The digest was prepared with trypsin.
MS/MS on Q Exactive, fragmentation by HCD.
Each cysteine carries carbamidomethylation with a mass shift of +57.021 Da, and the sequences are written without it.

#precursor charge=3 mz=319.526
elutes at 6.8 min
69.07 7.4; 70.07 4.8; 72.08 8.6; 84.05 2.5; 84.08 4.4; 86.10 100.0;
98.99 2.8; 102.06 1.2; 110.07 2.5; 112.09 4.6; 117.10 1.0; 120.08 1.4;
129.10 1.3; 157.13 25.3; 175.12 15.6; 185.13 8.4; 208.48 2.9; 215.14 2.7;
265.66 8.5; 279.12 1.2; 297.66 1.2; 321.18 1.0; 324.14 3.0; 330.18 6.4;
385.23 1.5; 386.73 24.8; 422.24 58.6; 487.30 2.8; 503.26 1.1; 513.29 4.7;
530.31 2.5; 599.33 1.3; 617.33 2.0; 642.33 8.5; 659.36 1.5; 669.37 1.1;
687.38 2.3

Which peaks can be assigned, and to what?
175.12 is y1; 530.31 is y4; 265.66 is y4++; 659.36 is y5; 330.18 is y5++; 386.73 is y6++; 422.24 is y7++; 185.13 is b2; 385.23 is y3-NH3; 513.29 is y4-NH3; 642.33 is y5-NH3; 321.18 is y5-H2O++; 157.13 is a2; 84.05 is Imm-E-H2O; 86.10 is Imm-L/I; 102.06 is Imm-E; 112.09 is Imm-R-NH3

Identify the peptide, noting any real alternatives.
#1 IAIEQARR (99%)

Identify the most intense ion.
m/z 86.10 is Imm-L/I: the immonium ion of leucine or isoleucine.

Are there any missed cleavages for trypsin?
Missed sites: 1, after R7.

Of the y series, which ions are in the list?
y1, y4, y5, y6 and y7.

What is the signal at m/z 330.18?
m/z 330.18 represents y5++, namely the last 5 residues (EQARR), charge 2+.